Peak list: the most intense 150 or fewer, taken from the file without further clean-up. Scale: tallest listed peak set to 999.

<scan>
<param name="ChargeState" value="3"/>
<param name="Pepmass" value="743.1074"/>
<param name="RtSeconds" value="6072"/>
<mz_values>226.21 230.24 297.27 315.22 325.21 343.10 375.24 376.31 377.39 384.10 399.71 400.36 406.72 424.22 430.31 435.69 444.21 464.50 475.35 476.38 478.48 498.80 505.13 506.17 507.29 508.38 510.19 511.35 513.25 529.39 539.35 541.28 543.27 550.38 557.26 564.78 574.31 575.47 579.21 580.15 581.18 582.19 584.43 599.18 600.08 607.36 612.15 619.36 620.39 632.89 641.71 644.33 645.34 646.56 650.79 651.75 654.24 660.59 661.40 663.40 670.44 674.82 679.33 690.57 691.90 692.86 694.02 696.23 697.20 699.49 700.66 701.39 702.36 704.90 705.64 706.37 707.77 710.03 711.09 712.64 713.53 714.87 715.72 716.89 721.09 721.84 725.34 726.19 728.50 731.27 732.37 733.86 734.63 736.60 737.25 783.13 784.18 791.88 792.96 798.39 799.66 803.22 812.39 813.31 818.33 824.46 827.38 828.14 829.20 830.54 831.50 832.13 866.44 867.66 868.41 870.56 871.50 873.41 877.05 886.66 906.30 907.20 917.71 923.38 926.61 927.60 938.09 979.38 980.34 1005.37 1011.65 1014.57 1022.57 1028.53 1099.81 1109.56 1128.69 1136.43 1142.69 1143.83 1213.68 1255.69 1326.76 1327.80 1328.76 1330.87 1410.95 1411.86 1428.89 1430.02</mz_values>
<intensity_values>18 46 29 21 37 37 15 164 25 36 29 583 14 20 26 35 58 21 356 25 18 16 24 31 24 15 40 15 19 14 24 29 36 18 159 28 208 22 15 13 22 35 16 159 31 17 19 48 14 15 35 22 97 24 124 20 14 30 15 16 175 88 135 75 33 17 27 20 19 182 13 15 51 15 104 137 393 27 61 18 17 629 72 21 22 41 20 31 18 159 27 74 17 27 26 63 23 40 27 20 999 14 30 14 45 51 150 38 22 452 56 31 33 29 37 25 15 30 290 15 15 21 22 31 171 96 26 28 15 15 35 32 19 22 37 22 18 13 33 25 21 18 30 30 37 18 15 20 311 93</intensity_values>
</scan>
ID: (tmt)-TVLTSVPTANSGAPGAVVK(tmt)
Certainty: 99%
Elemental formula: C93[13C]8H173N23[15N]2O30 | Share of listed intensity explained: 62% | Backbone bonds with an ion: 15 of 18 | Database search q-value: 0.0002 | Protein: Vacuolar protein sorting-associated protein vps13 (PAPYR_9287, A0ABQ8UCD0) | Residues: 1019-1037 | Protein's organism: Paratrimastix pyriformis | Precursor neutral mass: 2226.300 Da | Order taken from the database: T1-V2, P7-T8, S11-G12
Annotation:
376.31: y1
475.35: y2
574.31: y3
645.34: y4
702.36: y5
799.66: y6
400.36: y6^2+
870.56: y7
1014.57: y9
699.49: y13^2+
430.31: b2
543.27: b3
644.33: b4
731.27: b5
830.54: b6
1028.53: b8
1099.81: b9
1213.68: b10
679.33: b12^2+
1428.89: b13
714.87: b13^2+
827.38: b16^2+
877.05: b17^2+
926.61: b18^2+
557.26: y3-NH3
670.44: b12-H2O^2+
650.79: y12^2+ or b11^2+
706.37: b13-H2O^2+ or b13-NH3^2+
377.39: y1 isotope
476.38: y2 isotope
575.47: y3 isotope
732.37: b5 isotope
831.50: b6 isotope
871.50: y7 isotope
1430.02: b13 isotope

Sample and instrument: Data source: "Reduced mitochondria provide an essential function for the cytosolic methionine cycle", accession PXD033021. This one is from Paratrimastix pyriformis. The sample: material: cells; tmt channels: differential centrifugation subcellular fractions (LOPIT). Protein digestion was performed with trypsin. The instrument was Orbitrap Fusion, and the fragmentation method was CID. Fragment masses are of low resolution, good to about 0.5 m/z.